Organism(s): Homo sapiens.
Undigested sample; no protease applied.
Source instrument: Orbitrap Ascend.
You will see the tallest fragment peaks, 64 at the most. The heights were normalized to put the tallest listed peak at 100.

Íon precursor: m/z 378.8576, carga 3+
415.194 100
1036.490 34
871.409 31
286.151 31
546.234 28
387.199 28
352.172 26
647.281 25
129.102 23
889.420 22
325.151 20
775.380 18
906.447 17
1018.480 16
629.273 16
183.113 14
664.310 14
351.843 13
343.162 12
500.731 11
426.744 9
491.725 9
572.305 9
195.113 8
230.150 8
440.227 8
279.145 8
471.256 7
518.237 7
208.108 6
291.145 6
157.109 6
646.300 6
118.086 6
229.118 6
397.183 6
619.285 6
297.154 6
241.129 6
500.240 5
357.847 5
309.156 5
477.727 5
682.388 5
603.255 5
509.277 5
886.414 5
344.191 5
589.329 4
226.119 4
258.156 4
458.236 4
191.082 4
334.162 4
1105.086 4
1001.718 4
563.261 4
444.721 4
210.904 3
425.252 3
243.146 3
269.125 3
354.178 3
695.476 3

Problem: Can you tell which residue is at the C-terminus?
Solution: V = valine.

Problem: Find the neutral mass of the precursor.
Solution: 1133.551 Da; that is (m/z − 1.00728) times 3.

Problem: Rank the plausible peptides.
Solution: REEMTKNQV 0.99

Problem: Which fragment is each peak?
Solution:
118.086: y1+
229.118: y2-NH3+
230.150: TK internal
243.146: KN internal
258.156: a2+
269.125: b2-NH3+
286.151: b2+
343.162: y3-NH3+
344.191: TKN internal
352.172: y6-NH3++
387.199: a3+
397.183: b3-H2O+
415.194: b3+
471.256: y4-NH3+
500.240: b8-H2O++
500.731: b8-NH3++
518.237: a4+
546.234: b4+
572.305: y5-NH3+
589.329: y5+
619.285: a5+
629.273: b5-H2O+
647.281: b5+
775.380: b6+
871.409: b7-H2O+
889.420: b7+

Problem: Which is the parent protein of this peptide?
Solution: Immunoglobulin heavy constant gamma 2 (IGHG2, P01859), residues 234 to 242 (not unique: other genes encoding it, 1).

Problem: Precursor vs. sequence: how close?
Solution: m/z (calc) = 378.8572; error = +0.9 ppm.